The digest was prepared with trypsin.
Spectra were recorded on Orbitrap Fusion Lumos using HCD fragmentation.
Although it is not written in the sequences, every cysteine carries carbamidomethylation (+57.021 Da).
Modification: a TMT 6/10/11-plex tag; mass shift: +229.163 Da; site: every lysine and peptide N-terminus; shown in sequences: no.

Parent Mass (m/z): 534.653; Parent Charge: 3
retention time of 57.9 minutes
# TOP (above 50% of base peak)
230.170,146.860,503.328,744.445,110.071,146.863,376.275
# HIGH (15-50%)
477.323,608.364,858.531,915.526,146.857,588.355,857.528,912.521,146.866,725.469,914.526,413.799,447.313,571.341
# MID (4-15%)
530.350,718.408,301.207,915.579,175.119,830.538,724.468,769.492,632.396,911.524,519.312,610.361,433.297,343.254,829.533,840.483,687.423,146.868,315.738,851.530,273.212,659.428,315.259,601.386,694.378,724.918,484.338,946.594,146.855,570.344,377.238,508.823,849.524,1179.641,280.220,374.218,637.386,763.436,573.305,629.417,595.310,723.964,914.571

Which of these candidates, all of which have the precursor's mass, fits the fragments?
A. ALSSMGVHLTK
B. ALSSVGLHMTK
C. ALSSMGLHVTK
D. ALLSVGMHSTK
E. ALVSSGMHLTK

ALSSVGLHMTK, listed as B. b and y ion matches: 4 for A, 9 for B, 4 for C, 3 for D and 7 for E.

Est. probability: 0.99
Annotated peaks:
mz,ion
110.071,H immonium
230.170,whole tag
273.212,a1
301.207,b1
376.275,y1
477.323,y2
570.344,b4-H2O
588.355,b4
608.364,y3
659.428,a5
687.423,b5
744.445,b6
829.533,a7
857.528,b7
915.526,y6